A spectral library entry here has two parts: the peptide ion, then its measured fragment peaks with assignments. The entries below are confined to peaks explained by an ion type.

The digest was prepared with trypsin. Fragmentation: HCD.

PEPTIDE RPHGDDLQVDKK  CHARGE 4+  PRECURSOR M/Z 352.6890
1) 110.071; 0.104 "immonium H"
2) 129.102; 0.599 "y1-H2O"
3) 130.086; 0.183 "y1-NH3"
4) 147.112; 0.432 "y1"
5) 187.108; 0.140 "b3-H2O(2+)"
6) 196.113; 0.119 "b3(2+)"
7) 254.161; 0.622 "b2"
8) 275.207; 0.260 "y2"
9) 282.138; 0.248 "b5(2+)"
10) 339.651; 1.000 "b6(2+)"
11) 390.234; 0.125 "y3"
12) 425.142; 0.343 "internal-HGDD"
13) 489.301; 0.123 "y4"
14) 600.336; 0.161 "y5-NH3"
15) 678.294; 0.542 "b6"
Probability correct: 99%

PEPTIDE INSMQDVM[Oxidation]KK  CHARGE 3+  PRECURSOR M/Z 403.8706
1) 86.096; 0.900 "immonium L/I"
2) 104.052; 0.586 "immonium M"
3) 129.102; 1.000 "y1-H2O"
4) 130.085; 0.365 "y1-NH3"
5) 147.112; 0.821 "y1"
6) 200.139; 0.216 "a2"
7) 228.134; 0.309 "b2"
8) 275.210; 0.210 "y2"
9) 374.193; 0.242 "y6-NH3(2+)"
10) 540.247; 0.303 "y9-NH3(2+)"
11) 636.338; 0.375 "y5"
12) 700.402; 0.293 "y6-CH4SO"
13) 747.376; 0.318 "y6-NH3"
14) 764.401; 0.318 "y6"
15) 895.440; 0.272 "y7"
Probability correct: 99%

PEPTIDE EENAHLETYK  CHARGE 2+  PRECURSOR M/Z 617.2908
1) 86.096; 0.096 "immonium L/I"
2) 129.102; 0.517 "y1-H2O"
3) 130.086; 0.266 "y1-NH3"
4) 136.075; 0.251 "immonium Y"
5) 147.112; 0.612 "y1"
6) 231.097; 0.216 "a2"
7) 241.080; 0.179 "b2-H2O"
8) 310.177; 0.262 "y2"
9) 355.123; 0.200 "b3-H2O"
10) 395.704; 0.186 "y6(2+)"
11) 479.736; 0.192 "y8-NH3(2+)"
12) 488.246; 0.400 "y8(2+)"
13) 540.264; 0.154 "y4"
14) 608.288; 1.000 "parent-H2O(2+)"
15) 653.347; 0.282 "y5"
16) 790.407; 0.462 "y6"
17) 861.438; 0.250 "y7"
18) 975.486; 0.337 "y8"
Probability correct: 99%